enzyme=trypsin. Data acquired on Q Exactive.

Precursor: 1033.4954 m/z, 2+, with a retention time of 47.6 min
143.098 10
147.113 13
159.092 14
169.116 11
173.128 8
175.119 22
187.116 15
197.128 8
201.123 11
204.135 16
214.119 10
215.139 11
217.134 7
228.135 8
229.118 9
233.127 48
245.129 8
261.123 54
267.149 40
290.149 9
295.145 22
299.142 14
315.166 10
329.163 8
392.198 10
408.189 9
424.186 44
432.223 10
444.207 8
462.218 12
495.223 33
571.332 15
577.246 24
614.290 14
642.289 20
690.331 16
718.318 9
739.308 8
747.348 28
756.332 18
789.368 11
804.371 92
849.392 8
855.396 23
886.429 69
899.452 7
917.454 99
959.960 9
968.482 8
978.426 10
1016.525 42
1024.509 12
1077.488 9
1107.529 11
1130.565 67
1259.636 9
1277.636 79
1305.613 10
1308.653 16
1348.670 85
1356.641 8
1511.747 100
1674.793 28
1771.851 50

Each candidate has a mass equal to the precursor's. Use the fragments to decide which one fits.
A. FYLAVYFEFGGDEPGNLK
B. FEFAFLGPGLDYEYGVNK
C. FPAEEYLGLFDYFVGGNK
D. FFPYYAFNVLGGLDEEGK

D

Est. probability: 99%
Assigned peaks: y(1) 147.113, int. LD-CO 201.123, y(2) 204.135, int. NV 214.119, int. FP-CO 217.134, int. LGG 228.135, int. LD 229.118, int. PY-CO 233.127, int. FP 245.129, int. PY 261.123, a(2) 267.149, b(2) 295.145, y(3)-H2O 315.166, b(3) 392.198, int. FPY 408.189, int. PYY 424.186, int. AFNV 432.223, y(4)-H2O 444.207, y(4) 462.218, int. PYYA 495.223, y(5) 577.246, int. PYYAF 642.289, y(6) 690.331, b(5) 718.318, y(7) 747.348, int. PYYAFN 756.332, b(6) 789.368, y(8) 804.371, y(16) 2+ 886.429, y(9)-H2O 899.452, y(9) 917.454, y(17) 2+ 959.960, y(10) 1016.525, y(11) 1130.565, y(12)-H2O 1259.636, y(12) 1277.636, y(13) 1348.670, y(14) 1511.747, y(15) 1674.793, y(16) 1771.851